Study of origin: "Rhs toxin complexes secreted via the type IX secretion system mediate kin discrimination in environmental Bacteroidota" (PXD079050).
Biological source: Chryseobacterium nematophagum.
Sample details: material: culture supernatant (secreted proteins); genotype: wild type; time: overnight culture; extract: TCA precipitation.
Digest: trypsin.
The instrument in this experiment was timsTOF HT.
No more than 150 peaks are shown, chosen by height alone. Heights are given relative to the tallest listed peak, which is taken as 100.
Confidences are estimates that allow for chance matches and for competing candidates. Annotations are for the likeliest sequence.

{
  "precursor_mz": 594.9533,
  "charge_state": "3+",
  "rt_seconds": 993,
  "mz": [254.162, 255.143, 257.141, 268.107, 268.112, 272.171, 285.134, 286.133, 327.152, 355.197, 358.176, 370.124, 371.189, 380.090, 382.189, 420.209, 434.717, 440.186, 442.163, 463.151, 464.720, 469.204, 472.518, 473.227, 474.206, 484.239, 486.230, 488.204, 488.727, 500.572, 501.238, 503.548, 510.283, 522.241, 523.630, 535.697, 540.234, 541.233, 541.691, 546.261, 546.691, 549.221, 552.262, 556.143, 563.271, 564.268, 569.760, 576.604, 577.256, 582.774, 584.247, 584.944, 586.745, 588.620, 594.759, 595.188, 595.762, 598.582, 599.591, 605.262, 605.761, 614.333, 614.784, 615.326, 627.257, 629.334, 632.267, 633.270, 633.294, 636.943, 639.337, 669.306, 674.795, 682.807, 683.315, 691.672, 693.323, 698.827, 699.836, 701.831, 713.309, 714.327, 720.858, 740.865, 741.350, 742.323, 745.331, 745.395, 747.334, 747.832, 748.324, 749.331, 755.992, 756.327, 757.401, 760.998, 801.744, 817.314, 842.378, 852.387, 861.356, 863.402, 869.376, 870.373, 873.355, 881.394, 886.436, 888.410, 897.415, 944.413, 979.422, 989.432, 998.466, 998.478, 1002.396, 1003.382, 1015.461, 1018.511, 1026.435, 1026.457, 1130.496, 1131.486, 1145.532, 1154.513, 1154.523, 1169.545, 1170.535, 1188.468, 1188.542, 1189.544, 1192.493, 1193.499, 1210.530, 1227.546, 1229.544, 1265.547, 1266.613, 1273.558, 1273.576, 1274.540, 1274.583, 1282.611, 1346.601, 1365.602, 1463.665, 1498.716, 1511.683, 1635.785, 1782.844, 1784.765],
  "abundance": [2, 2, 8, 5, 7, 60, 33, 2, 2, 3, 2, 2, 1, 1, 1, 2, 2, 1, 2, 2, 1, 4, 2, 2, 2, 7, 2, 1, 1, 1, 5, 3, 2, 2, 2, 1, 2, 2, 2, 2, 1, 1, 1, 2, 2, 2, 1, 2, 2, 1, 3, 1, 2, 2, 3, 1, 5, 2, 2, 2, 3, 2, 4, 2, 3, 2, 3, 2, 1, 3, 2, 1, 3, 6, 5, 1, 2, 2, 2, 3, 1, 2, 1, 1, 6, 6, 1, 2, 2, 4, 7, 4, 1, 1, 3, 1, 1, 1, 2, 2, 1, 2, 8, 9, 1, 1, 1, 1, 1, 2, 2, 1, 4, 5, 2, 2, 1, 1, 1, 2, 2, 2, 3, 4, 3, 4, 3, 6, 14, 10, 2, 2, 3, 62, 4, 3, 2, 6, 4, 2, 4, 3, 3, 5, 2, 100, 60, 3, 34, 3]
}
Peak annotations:
* 254.162 = y2-H2O
* 255.143 = y2-NH3
* 257.141 = a2
* 272.171 = y2
* 285.134 = b2
* 355.197 = int PKE
* 358.176 = int KND
* 382.189 = b3
* 434.717 = y7-H2O²⁺
* 484.239 = int PKEE
* 486.230 = int QKND
* 501.238 = y4
* 510.283 = b4
* 629.334 = y5
* 633.294 = b10-NH3²⁺
* 639.337 = b5
* 698.827 = b11²⁺
* 740.865 = y12-H2O²⁺
* 741.350 = y12-NH3²⁺
* 742.323 = int PKEEEE
* 747.334 = b12-H2O²⁺
* 747.832 = b12-NH3²⁺
* 757.401 = y6
* 886.436 = y7
* 897.415 = b7
* 998.466 = y8-NH3
* 1026.457 = b8
* 1154.513 = b9
* 1273.558 = y10
* 1282.611 = b10
* 1498.716 = y12
* 1511.683 = b12
* 1635.785 = y13
* 1782.844 = precursor
Sequence: FHPKEEEEQKNDPR (very high, 99%)
Mods: none
Precursor mass error: +2.7 ppm
Intensity explained: 52%
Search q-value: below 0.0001
Measured neutral mass: 1781.838 Da
Residues whose order the peaks leave open: P13-R14